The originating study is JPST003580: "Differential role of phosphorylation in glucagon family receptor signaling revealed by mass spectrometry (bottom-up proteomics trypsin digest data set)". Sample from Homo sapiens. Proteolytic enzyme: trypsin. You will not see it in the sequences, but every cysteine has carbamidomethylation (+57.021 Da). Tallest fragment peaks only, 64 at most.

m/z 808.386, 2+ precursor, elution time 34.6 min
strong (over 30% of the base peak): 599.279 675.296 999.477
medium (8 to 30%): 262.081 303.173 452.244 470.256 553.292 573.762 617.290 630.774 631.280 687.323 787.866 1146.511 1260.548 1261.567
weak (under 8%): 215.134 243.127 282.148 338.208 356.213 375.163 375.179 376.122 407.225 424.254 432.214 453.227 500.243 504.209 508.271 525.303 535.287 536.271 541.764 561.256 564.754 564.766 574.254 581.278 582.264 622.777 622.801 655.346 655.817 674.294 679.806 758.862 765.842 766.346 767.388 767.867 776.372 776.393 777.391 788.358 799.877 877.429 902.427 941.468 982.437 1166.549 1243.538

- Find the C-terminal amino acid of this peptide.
  Arginine (R)

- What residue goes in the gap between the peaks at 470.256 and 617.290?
  The distance between the peaks is 147.034, which fits the residue mass of methionine (M) with oxidation, 147.035.

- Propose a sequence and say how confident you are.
    EILNM[Oxidation]PNLNEEQR | 0.99

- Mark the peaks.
  215.134 is a2 | 243.127 is b2 | 262.081 is internal-NM[Oxidation] | 303.173 is y2 | 338.208 is b3-H2O | 356.213 is b3 | 375.163 is internal-LNM[Oxidation] | 432.214 is y3 | 452.244 is b4-H2O | 453.227 is b4-NH3 | 470.256 is b4 | 500.243 is y8 2+ | 553.292 is b5-CH4SO | 561.256 is y4 | 564.754 is y9-H2O 2+ | 573.762 is y9 2+ | 599.279 is b5-H2O | 617.290 is b5 | 630.774 is y10 2+ | 631.280 is y10 2+ 13C | 675.296 is y5 | 687.323 is y11 2+ | 799.877 is precursor-NH3 2+ | 902.427 is y7 | 941.468 is b8 | 982.437 is y8-NH3 | 999.477 is y8 | 1146.511 is y9 | 1166.549 is b10-H2O | 1243.538 is y10-NH3 | 1260.548 is y10

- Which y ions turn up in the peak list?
  y2, y3, y4, y5, y7, y8, y9, y10 and y11.

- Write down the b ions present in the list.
  b2, b3, b4, b5 and b8.

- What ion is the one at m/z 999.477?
  m/z: 999.477 | Ion: y8 | Description: the last 8 residues (PNLNEEQR), charge 1+